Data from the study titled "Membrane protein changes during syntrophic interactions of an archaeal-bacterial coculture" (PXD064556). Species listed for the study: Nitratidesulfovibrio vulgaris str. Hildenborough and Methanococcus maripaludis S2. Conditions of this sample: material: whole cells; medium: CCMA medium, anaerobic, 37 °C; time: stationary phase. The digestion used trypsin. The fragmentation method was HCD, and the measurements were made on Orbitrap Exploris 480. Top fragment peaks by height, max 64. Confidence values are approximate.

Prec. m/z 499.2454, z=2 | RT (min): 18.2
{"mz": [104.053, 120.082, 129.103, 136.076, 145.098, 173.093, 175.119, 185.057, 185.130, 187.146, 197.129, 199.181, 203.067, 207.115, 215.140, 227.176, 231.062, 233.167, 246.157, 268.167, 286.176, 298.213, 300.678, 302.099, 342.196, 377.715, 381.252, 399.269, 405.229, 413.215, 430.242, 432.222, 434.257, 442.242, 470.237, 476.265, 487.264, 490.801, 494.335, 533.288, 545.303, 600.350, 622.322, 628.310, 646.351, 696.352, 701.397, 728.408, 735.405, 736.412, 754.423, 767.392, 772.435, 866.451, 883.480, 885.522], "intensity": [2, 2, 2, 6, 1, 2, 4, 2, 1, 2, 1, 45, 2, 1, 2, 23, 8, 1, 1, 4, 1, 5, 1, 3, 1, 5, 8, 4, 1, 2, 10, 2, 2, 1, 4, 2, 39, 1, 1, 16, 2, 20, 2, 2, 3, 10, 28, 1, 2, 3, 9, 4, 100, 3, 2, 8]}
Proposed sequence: MGYTIGEAR - 90%
Theoretical neutral mass: 996.4699 Da | Precursor error: +6.4 ppm | Matched intensity: 6% | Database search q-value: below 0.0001 | Protein match: Energy-coupling factor transporter ATP-binding protein EcfA (ecfA, Q6LX68) | Location: 260-268 | Organism: Methanococcus maripaludis | Residues whose order the peaks leave open: G2-Y3, G6-E7
Peak annotations: 104.053 imm(M), 136.076 imm(Y), 175.119 y(1), 246.157 y(2), 432.222 y(4), 545.303 y(5), 646.351 y(6), 866.451 y(8)
Likely interfering peptide: IIATIGPASR (2+), giving 227.176 b(2), 298.213 b(3), 430.242 y(4), 487.264 y(5), 600.350 y(6), 701.397 y(7), 772.435 y(8), 885.522 y(9)